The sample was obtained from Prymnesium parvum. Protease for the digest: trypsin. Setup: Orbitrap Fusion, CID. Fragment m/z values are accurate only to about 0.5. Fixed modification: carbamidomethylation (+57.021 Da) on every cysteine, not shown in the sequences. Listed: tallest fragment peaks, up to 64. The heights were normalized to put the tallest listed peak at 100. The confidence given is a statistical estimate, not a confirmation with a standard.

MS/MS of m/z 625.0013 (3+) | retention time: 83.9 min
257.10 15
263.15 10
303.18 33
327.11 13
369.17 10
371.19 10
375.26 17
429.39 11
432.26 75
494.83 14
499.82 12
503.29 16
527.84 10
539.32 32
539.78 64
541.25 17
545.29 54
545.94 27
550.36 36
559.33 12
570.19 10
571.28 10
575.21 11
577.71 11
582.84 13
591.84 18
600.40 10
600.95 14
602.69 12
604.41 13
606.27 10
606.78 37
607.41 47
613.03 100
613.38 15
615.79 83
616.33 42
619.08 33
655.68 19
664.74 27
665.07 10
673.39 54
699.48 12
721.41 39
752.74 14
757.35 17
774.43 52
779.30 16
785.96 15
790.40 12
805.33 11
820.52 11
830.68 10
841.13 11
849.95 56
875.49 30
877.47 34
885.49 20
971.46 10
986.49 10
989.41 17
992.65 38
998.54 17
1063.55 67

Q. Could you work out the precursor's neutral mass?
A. Result 1871.982 Da; calc: (m/z − 1.00728) × 3.

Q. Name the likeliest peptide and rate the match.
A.
#1 KLESQIGELTTQLEQR	confident

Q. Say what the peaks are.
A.
  303.18 y2
  371.19 b3
  432.26 y3
  494.83 y8++
  499.82 b9++
  545.29 y4
  550.36 b10++
  559.33 y9++
  591.84 b11-H2O++
  600.95 b11++
  619.08 prec-H2O+++
  665.07 b12++
  673.39 y5
  699.48 b6 or y12-H2O++
  721.41 b13++
  774.43 y6
  785.96 b14++
  841.13 b15-H2O++
  849.95 b15++
  875.49 y7
  885.49 b8
  998.54 b9

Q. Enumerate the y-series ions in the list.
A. y2, y3, y4, y5, y6, y7, y8 and y9.